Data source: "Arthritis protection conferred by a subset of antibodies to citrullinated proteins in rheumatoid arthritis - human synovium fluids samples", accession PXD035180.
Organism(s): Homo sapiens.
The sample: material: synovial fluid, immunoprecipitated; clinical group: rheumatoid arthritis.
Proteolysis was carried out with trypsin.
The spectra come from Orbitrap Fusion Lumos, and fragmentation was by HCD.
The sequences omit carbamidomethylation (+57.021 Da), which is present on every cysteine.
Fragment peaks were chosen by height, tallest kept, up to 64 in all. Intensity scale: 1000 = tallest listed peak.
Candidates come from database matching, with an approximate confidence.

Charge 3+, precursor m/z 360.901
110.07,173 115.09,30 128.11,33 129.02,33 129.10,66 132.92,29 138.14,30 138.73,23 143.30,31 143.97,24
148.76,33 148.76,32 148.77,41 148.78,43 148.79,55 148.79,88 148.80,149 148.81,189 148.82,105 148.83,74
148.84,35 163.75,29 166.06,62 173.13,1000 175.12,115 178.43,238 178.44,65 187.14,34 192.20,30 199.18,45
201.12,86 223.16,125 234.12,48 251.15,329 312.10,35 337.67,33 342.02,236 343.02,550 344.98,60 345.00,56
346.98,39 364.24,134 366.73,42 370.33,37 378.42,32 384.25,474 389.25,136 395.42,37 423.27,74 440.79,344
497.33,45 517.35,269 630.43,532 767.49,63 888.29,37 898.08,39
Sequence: SLLHLKTIR
Certainty: confident, 99%
Runners-up: none in contention
Mods: none; Molecular formula: C49H89N15O12; Monoisotopic mass: 1079.6815 Da; Intensity explained: 56%; Backbone bonds with an ion: 7 of 8; From protein: Serum paraoxonase/arylesterase 1 (PON1, P27169); Protein positions: 152-160
Fragment assignments:
m/z 173.13: a2+
m/z 630.43: y5+
m/z 384.25: y6++
m/z 440.79: y7++
m/z 251.15: LH internal
m/z 517.35: y4+
m/z 110.07: H immonium
m/z 389.25: y3+
m/z 364.24: LLH internal
m/z 223.16: LH-CO internal
m/z 175.12: y1+
m/z 201.12: b2+
m/z 767.49: y6+
m/z 497.33: y8++